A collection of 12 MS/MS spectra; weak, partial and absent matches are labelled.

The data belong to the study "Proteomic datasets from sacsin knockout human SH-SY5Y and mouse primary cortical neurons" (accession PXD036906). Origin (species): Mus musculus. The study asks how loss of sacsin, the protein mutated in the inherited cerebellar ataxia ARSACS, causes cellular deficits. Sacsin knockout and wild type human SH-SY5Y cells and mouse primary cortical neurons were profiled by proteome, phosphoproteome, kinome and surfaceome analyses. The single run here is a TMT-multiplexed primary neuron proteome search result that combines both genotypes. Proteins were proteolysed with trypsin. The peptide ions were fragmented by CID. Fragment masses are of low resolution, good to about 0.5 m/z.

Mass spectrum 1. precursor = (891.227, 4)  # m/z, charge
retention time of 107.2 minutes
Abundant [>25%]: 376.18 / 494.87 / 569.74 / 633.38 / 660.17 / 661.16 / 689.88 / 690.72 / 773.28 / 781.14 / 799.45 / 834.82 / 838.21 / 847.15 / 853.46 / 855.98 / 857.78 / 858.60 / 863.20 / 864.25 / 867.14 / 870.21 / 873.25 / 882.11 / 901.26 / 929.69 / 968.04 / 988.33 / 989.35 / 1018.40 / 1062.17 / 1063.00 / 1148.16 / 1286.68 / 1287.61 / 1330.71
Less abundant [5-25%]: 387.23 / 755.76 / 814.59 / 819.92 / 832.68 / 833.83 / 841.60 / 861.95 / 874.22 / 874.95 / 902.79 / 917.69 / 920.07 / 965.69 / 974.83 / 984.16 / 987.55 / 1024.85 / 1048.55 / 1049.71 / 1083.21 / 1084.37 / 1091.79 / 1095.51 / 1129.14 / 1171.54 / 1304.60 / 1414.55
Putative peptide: [TMT6plex]-VSMILQSPAFC[Carbamidomethyl]EELESMIQEQFK[TMT6plex]K[TMT6plex] isolated at M+2
How sure: 99%
Other contenders: nothing close
Matched intensity: 24% | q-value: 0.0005 | Precursor neutral mass: 3560.879 Da (M+2 peak) | Order not shown by the fragments: V1-I4, P8-F10, C11-E13, E15-M17, Q19-F22
Peak annotations: 376.18 y1, 633.38 y6²⁺, 660.17 b4, 689.88 y7²⁺, 773.28 b5, 901.26 b6, 917.69 b14²⁺, 920.07 y11²⁺, 929.69 y19³⁺, 988.33 b7, 1091.79 b17²⁺, 1129.14 y14²⁺, 1148.16 b18²⁺, 1286.68 y17²⁺, 1414.55 b22²⁺

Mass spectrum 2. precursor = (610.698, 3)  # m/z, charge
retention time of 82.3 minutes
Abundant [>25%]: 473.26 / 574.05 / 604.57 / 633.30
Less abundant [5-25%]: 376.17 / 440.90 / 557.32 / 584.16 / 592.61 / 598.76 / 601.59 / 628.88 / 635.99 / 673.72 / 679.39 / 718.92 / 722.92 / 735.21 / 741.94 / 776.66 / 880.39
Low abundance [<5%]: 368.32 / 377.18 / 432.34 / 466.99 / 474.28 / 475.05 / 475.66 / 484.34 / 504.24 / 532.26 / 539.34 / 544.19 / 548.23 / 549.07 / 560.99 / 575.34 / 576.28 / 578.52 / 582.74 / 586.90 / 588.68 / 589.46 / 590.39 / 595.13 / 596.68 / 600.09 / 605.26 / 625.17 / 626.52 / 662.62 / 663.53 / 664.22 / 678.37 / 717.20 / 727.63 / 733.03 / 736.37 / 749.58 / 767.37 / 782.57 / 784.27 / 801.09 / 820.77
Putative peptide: [TMT6plex]-TIIPLISQ[Deamidated]C[Carbamidomethyl]TPK[TMT6plex]
How sure: 50%
Other contenders: nothing close
Precursor neutral mass: 1829.072 Da
Peak annotations: 376.17 y1, 377.18 y1 isotope, 440.90 b6²⁺, 473.26 y2, 474.28 y2 isotope, 557.32 b3, 604.57 p-H2O³⁺, 628.88 b9²⁺, 679.39 b10²⁺, 767.37 b5

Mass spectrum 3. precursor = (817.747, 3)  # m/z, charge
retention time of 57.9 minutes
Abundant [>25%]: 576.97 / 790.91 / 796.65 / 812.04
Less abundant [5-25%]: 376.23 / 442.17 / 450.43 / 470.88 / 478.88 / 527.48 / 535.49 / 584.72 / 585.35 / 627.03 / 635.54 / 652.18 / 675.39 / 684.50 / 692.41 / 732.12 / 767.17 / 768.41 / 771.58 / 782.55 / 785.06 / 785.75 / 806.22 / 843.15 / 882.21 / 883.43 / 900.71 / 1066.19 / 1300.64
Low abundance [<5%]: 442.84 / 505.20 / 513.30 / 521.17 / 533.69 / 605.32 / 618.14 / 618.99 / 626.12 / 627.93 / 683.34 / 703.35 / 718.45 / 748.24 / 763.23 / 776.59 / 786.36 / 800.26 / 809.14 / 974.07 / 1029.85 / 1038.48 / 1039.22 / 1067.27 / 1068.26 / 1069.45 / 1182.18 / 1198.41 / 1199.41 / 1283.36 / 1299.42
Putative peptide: no reliable match
Precursor neutral mass: 2450.219 Da

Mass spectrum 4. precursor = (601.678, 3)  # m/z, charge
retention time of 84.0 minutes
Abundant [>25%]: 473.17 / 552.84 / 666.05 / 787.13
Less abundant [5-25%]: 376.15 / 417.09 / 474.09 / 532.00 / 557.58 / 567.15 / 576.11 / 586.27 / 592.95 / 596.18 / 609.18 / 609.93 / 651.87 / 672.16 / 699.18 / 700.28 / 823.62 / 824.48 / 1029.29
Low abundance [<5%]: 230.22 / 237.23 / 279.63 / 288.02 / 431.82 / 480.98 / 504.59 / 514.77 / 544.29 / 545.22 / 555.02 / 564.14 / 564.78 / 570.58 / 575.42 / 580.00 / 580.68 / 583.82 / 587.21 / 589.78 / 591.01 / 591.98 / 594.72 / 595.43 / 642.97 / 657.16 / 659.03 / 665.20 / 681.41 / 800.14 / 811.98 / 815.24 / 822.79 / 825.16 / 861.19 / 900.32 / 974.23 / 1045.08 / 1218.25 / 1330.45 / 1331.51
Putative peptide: [TMT6plex]-GRDW[Dioxidation]NVDLIPK[TMT6plex]
How sure: 85%
Other contenders: nothing close
Matched intensity: 61% | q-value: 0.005 | Precursor neutral mass: 1802.012 Da | Order not shown by the fragments: G1-D3, W4-D7
Peak annotations: 237.23 y2²⁺, 279.63 b3²⁺, 376.15 y1, 473.17 y2, 474.09 y2 isotope, 552.84 b7²⁺, 586.27 y3, 587.21 y3 isotope, 609.18 b8²⁺, 666.05 b9²⁺, 672.16 y9-H2O²⁺ or y9-NH3²⁺, 699.18 y4, 700.28 y4 isotope, 1330.45 b9, 1331.51 b9 isotope

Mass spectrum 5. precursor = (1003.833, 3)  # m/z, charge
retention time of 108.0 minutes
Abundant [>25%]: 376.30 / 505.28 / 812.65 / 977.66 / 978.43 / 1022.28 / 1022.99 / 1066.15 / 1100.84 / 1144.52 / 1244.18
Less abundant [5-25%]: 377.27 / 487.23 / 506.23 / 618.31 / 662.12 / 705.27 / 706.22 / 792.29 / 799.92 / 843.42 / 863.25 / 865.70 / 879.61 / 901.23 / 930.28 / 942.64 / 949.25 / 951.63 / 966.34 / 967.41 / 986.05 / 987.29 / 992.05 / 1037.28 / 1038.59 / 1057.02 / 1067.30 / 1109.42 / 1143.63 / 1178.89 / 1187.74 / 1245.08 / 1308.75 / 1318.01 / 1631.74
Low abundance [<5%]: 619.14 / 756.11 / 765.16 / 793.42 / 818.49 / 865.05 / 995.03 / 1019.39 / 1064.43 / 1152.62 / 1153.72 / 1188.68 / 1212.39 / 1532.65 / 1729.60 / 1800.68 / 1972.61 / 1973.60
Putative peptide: [TMT6plex]-LC[Carbamidomethyl]YVALDFEQ[Deamidated]EMATAASSSSLEK[TMT6plex]
How sure: 90%
Other contenders: nothing close
Matched intensity: 56% | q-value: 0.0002 | Precursor neutral mass: 3008.477 Da | Order not shown by the fragments: L1-V4, A5-D7, F8-E11
Peak annotations: 376.30 y1, 377.27 y1 isotope, 487.23 y2-H2O, 505.28 y2, 506.23 y2 isotope, 618.31 y3, 619.14 y3 isotope, 705.27 y4, 765.16 b4, 792.29 y5, 793.42 y5 isotope, 799.92 b11²⁺, 879.61 y6, 901.23 b13²⁺, 942.64 b14-H2O²⁺, 949.25 b6 or y7-NH3, 951.63 b14²⁺, 966.34 y7, 967.41 y7 isotope, 977.66 b15-H2O²⁺, 1019.39 y8-H2O, 1037.28 y8, 1057.02 b17-H2O²⁺, 1064.43 b7, 1066.15 b17²⁺, 1100.84 b18-H2O²⁺, 1109.42 b18²⁺, 1144.52 b19-H2O²⁺ or b19-NH3²⁺, 1187.74 b20-H2O²⁺, 1244.18 b21-H2O²⁺, 1318.01 b22²⁺, 1729.60 b12, 1800.68 b13, 1972.61 b15, 1973.60 b15 isotope

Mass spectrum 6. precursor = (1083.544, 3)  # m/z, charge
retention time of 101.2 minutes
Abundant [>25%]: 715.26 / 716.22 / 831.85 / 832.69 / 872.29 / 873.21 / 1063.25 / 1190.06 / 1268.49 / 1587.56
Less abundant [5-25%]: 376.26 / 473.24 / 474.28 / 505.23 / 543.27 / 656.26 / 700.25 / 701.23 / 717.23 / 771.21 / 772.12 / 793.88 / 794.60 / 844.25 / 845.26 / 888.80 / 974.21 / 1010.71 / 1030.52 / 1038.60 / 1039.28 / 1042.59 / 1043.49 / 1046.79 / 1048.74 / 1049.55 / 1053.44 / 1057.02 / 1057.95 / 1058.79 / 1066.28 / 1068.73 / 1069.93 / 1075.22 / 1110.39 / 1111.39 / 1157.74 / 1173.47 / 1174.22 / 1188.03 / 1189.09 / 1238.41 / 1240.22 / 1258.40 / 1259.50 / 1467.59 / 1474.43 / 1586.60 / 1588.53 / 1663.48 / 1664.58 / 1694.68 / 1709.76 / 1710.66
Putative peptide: [TMT6plex]-LTVIDTPGFGDQINN[Deamidated]ENC[Carbamidomethyl]WEPIEK[TMT6plex]
How sure: 45%
Other contenders: [TMT6plex]-LTVIDTPGFGDQIN[Deamidated]NENC[Carbamidomethyl]WEPIEK[TMT6plex] - 25%; [TMT6plex]-LTVIDTPGFGDQINNEN[Deamidated]C[Carbamidomethyl]WEPIEK[TMT6plex] - 20%
Localization is not certain.
Precursor neutral mass: 3247.610 Da
Peak annotations, assuming the first: 376.26 y1, 505.23 y2, 543.27 b3, 656.26 b4, 715.26 y4, 716.22 y4 isotope, 771.21 b5, 793.88 b13²⁺, 831.85 y11²⁺, 844.25 y5, 872.29 b6, 873.21 b6 isotope, 888.80 y12²⁺, 1030.52 y6, 1038.60 y15²⁺, 1173.47 b9, 1189.09 y18²⁺, 1258.40 b20-H2O²⁺, 1586.60 b13

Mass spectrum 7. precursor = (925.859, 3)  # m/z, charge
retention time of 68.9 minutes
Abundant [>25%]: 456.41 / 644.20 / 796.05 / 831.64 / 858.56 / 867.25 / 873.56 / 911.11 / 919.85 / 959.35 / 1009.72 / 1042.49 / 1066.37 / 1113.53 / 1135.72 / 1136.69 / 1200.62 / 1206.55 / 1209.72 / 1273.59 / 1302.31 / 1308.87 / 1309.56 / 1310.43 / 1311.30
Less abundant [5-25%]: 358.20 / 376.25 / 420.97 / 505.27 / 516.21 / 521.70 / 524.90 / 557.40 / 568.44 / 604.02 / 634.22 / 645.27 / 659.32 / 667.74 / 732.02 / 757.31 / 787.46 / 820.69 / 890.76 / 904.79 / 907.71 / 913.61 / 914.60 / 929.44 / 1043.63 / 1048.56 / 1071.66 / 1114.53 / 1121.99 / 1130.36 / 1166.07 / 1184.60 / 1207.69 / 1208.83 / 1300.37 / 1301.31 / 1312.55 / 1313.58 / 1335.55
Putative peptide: [TMT6plex]-QSAQLTALAAQQQASGK[TMT6plex]EEK[TMT6plex] isolated at M+1
How sure: 98%
Other contenders: nothing close
Matched intensity: 46% | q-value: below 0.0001 | Precursor neutral mass: 2774.555 Da (M+1 peak) | Order not shown by the fragments: Q1-S2, G16-K17
Peak annotations: 358.20 b1 or y1-H2O, 376.25 y1, 505.27 y2, 516.21 b3, 568.44 y6²⁺, 604.02 y7²⁺, 634.22 y3, 644.20 b4, 645.27 b4 isotope, 732.02 y9²⁺, 757.31 b5, 796.05 y10²⁺, 820.69 b14²⁺, 831.64 y11²⁺, 858.56 b6, 867.25 y12²⁺, 929.44 b7, 959.35 y14²⁺, 1009.72 y15²⁺, 1042.49 b8, 1043.63 b8 isotope, 1048.56 y5, 1066.37 y16²⁺, 1113.53 b9, 1114.53 b9 isotope, 1130.36 y17²⁺, 1135.72 y6 or b18²⁺, 1166.07 y18²⁺, 1184.60 b10, 1206.55 y7, 1207.69 y7 isotope, 1312.55 b11, 1313.58 b11 isotope

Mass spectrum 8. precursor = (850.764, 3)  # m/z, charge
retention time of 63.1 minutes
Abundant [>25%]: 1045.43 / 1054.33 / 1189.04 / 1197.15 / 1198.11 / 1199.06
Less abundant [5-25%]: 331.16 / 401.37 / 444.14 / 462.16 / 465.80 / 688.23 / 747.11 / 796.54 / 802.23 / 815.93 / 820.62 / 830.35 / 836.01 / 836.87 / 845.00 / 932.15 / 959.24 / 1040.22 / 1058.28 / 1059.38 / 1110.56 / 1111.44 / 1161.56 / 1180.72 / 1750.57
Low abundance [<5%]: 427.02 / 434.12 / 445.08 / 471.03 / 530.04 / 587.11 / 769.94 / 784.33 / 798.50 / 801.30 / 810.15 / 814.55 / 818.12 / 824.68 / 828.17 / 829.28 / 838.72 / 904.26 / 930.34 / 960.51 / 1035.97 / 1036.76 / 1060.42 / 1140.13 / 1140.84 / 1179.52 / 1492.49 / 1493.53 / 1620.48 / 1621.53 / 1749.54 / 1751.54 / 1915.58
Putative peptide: [TMT6plex]-TMPEGTIVC[Carbamidomethyl]C[Carbamidomethyl]LEEK[TMT6plex]PGDR
How sure: 99%
Other contenders: nothing close
Matched intensity: 59% | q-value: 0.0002 | Precursor neutral mass: 2549.270 Da | Cleavage: one end was not made by the enzyme | Order not shown by the fragments: P3-E4, G5-I7, C9-L11, P15-D17
Peak annotations: 331.16 b1, 401.37 y5²⁺, 427.02 y4-NH3, 434.12 a2, 444.14 y4, 445.08 y4 isotope, 462.16 b2, 465.80 y6²⁺, 688.23 b4, 747.11 y10²⁺, 784.33 y5-NH3, 796.54 y11²⁺, 801.30 y5, 845.00 p-H2O³⁺, 930.34 y6, 932.15 y14²⁺, 1035.97 y16-H2O²⁺, 1045.43 y16²⁺, 1054.33 b14²⁺, 1059.38 y7, 1060.42 y7 isotope, 1110.56 y17²⁺, 1179.52 b17-H2O²⁺, 1189.04 b17²⁺, 1492.49 y10

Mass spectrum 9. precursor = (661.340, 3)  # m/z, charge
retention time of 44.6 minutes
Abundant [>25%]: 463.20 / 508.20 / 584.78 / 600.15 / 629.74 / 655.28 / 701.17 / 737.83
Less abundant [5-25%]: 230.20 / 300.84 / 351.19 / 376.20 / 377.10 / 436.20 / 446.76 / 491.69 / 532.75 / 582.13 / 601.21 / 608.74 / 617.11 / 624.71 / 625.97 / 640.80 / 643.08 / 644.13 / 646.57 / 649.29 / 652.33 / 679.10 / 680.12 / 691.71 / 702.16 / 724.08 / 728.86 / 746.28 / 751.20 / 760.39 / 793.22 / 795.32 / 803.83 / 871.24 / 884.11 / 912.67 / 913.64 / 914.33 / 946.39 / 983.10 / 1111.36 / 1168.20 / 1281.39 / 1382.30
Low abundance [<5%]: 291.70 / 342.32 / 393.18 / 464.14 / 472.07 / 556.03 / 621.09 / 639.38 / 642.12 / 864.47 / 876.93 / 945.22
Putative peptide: [TMT6plex]-YN[Deamidated]TDC[Carbamidomethyl]VQGLTHSK[TMT6plex]
How sure: 99%
Other contenders: nothing close
Matched intensity: 72% | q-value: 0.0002 | Precursor neutral mass: 1980.998 Da | Order not shown by the fragments: T3-D4
Peak annotations: 300.84 y3²⁺, 351.19 y4²⁺, 376.20 y1, 377.10 y1 isotope, 393.18 b1, 436.20 y6²⁺, 463.20 y2, 464.14 y2 isotope, 508.20 b2, 556.03 b7²⁺, 582.13 y3-H2O, 584.78 b8²⁺, 600.15 y3, 601.21 y3 isotope, 629.74 y9²⁺, 655.28 p-H2O³⁺, 691.71 b10²⁺, 701.17 y4, 702.16 y4 isotope, 724.08 b4, 728.86 y11-H2O²⁺, 737.83 y11²⁺, 751.20 b11-H2O²⁺, 760.39 b11²⁺, 795.32 y12²⁺, 803.83 b12²⁺, 871.24 y6, 884.11 b5, 983.10 b6, 1111.36 b7, 1168.20 b8, 1281.39 b9, 1382.30 b10

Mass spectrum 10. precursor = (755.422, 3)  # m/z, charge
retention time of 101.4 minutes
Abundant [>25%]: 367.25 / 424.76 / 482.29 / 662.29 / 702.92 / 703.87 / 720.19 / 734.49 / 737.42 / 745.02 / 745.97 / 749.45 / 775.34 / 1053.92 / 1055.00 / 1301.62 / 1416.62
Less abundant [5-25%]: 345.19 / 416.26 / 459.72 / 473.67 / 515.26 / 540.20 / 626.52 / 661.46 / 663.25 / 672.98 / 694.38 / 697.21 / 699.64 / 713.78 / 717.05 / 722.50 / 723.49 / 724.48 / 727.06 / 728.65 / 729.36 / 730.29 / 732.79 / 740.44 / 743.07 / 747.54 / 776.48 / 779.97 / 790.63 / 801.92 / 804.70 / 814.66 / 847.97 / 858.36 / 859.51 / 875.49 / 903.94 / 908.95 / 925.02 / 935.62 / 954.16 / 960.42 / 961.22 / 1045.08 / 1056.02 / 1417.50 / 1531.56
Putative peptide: [TMT6plex]-DAVFIPAGWDN[Deamidated]DK[TMT6plex]K[TMT6plex]
How sure: 99%
Other contenders: nothing close
Matched intensity: 50% | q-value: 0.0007 | Precursor neutral mass: 2263.244 Da | Order not shown by the fragments: G8-W9
Peak annotations: 345.19 b1, 367.25 y2²⁺, 416.26 b2, 424.76 y3²⁺, 482.29 y4²⁺, 515.26 b3, 540.20 y5²⁺, 661.46 y7²⁺, 662.29 b4, 663.25 b4 isotope, 697.21 y8²⁺, 745.02 y9²⁺, 749.45 p-H2O³⁺, 775.34 b5, 776.48 b5 isotope, 801.92 y10²⁺, 875.49 y11²⁺, 925.02 y12²⁺, 960.42 y13²⁺, 1301.62 b10, 1416.62 b11, 1417.50 b11 isotope, 1531.56 b12

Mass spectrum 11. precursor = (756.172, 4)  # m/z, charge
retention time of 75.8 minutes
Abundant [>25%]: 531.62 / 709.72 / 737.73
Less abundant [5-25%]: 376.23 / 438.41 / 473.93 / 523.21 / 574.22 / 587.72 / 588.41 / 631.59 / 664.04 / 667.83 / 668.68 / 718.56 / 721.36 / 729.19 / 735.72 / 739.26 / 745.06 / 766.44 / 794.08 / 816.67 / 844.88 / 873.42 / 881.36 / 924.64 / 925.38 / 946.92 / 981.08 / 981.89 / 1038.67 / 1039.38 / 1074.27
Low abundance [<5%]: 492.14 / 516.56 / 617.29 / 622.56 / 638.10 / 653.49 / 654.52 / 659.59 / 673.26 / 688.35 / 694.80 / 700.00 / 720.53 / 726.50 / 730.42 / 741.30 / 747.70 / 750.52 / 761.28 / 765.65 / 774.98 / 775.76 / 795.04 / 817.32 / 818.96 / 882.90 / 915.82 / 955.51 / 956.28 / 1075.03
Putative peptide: [TMT6plex]-LFTFHADIC[Carbamidomethyl]TLPDTE[Carbamidomethyl]K[TMT6plex]QIK[TMT6plex]
How sure: 60%
Other contenders: [TMT6plex]-LFTFHADIC[Carbamidomethyl]TLPD[Carbamidomethyl]TEK[TMT6plex]QIK[TMT6plex] - 10%
Localization is not certain.
Precursor neutral mass: 3020.659 Da
Peak annotations, assuming the first: 376.23 y1, 438.41 b5²⁺, 531.62 b7²⁺, 587.72 b8²⁺, 617.29 y3, 631.59 y6²⁺, 667.83 b9²⁺, 709.72 b10-H2O²⁺, 718.56 b10²⁺, 737.73 y8²⁺, 774.98 b11²⁺, 794.08 y9²⁺, 844.88 y10²⁺ or y17³⁺, 924.64 y11²⁺, 981.08 y12²⁺, 1038.67 y13²⁺, 1074.27 y14²⁺

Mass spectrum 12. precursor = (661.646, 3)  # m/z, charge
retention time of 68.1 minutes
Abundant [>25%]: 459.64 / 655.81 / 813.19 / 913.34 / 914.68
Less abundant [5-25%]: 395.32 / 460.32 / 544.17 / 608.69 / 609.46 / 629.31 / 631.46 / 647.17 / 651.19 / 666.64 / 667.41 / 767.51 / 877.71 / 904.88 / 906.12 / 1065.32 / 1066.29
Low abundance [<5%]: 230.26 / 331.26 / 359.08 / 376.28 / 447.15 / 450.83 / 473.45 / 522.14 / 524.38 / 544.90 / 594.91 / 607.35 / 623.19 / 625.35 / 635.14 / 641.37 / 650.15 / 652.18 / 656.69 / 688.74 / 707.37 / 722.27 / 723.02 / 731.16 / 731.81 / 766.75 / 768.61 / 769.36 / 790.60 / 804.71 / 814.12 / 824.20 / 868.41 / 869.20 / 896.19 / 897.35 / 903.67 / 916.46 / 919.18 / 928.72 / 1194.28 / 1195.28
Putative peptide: [TMT6plex]-EYEATLEEC[Carbamidomethyl]C[Carbamidomethyl]AK[TMT6plex], carrying a sodium ion in place of a proton (+21.982 Da) at an undetermined site
How sure: 90%
Other contenders: nothing close
Precursor neutral mass: 1981.916 Da
Peak annotations: 331.26 a1, 359.08 b1, 376.28 y1, 522.14 b2, 607.35 y3, 631.46 y8²⁺, 651.19 b3, 652.18 b3 isotope, 655.81 p-H2O³⁺, 666.64 y9²⁺, 722.27 b4, 767.51 y4, 813.19 y11²⁺